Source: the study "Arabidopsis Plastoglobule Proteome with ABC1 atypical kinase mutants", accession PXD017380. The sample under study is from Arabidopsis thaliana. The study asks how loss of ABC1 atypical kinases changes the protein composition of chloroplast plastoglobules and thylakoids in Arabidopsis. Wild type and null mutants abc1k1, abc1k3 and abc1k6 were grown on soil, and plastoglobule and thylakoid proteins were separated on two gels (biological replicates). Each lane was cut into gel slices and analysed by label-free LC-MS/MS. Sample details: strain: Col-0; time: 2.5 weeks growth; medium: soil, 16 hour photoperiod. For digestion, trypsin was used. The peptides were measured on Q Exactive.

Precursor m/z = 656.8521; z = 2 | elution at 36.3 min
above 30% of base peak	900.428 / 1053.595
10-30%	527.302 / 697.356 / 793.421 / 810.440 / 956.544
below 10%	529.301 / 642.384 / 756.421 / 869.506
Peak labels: y10 (1053.595) | y10^2 (527.302) | y9 (956.544) | y8 (869.506) | y5 (529.301) | y7 (756.421) | y6 (642.384)
Rank 1: C[Carbamidomethyl]VPSLNLGDIPK - 0.99
Modifications: carbamidomethylation on C1
Mass error: +3.0 ppm
Bond coverage: 6 of 11
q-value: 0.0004
Measured neutral mass: 1311.690 Da
Order taken from the database: C1-V2, G8-K12